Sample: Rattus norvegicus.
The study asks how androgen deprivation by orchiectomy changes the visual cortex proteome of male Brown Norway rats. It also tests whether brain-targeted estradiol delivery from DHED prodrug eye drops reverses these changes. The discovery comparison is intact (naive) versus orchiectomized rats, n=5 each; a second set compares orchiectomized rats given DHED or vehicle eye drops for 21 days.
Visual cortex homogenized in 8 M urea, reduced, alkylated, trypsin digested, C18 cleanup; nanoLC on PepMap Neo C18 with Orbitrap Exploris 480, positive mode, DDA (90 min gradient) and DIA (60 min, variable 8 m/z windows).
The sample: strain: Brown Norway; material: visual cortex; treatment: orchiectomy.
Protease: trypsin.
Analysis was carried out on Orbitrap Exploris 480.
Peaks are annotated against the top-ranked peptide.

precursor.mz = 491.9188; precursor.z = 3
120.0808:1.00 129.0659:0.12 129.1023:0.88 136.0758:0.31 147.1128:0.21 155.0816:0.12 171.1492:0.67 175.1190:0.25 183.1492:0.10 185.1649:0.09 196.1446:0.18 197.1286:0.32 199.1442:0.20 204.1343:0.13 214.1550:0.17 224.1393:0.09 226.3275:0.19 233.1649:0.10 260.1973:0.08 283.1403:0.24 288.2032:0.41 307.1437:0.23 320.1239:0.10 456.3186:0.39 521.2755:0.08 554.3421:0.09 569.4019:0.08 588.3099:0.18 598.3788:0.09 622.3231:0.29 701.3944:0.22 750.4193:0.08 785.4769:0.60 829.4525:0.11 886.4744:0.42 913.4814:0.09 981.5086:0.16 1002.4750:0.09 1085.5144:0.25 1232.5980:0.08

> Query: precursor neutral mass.
From (m/z − 1.00728) × 3 we get 1472.735 Da.

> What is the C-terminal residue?
K (lysine).

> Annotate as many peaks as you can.
mz,ion
120.0808,imm F
129.1023,y1-H2O
136.0758,imm Y
147.1128,y1
204.1343,y2
214.1550,a2
224.1393,b2-H2O
307.1437,y3
320.1239,int. FGD
521.2755,y5
622.3231,y6
750.4193,y7
913.4814,y8
1232.5980,y11

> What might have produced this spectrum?
- QIFGDYKTTICGK (confident, 99%)

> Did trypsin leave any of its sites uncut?
1, after K7.